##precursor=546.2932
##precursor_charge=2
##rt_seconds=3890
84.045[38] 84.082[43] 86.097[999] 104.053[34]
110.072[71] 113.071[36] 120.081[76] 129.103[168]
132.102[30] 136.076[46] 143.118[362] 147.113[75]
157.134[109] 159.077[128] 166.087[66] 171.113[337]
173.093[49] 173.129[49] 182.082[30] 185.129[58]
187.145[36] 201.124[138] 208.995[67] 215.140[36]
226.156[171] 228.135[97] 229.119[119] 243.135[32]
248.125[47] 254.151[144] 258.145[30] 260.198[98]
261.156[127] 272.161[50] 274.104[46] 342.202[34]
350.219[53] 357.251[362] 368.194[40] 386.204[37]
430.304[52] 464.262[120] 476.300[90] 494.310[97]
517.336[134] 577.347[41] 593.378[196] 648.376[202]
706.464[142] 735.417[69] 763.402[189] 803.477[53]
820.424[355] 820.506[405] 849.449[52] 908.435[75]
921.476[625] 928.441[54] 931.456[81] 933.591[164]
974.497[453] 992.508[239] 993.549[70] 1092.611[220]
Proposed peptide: VATGDMSGLLK
Chance of being right: 99%
Chemical formula: C46H82N12O16S; Precursor mass error: +2.4 ppm; Bonds covered: 9 of 10; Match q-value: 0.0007; Protein match: Angio-associated migratory cell protein (AAMP, Q13685); Location: 149-159; Protein's organism: Homo sapiens; Residues the ladder does not order: G8-L9
Annotation: 86.097 (imm. L/I); 921.476 (y9); 974.497 (y10-H2O); 143.118 (a2); 820.424 (y8); 171.113 (b2); 992.508 (y10); 648.376 (y6); 763.402 (y7); 129.103 (y1-H2O); 254.151 (b3-H2O); 517.336 (y5); 260.198 (y2); 147.113 (y1); 430.304 (y4); 272.161 (b3); 173.093 (AT internal); 274.104 (TGD internal); 84.082 (imm. K-NH3); 104.053 (imm. M); 258.145 (SGL internal)
Probable second peptide in the scan: GTINIVHPKL [z=2] - 132.102 (y1); 159.077 (b2); 357.251 (y3); 386.204 (b4); 494.310 (y4); 593.378 (y5); 706.464 (y6); 735.417 (b7); 820.506 (y7); 933.591 (y8)

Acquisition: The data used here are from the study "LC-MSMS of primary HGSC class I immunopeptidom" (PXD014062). Organism(s): Homo sapiens. The peptides were analyzed without enzymatic digestion. Data acquired on Q Exactive HF.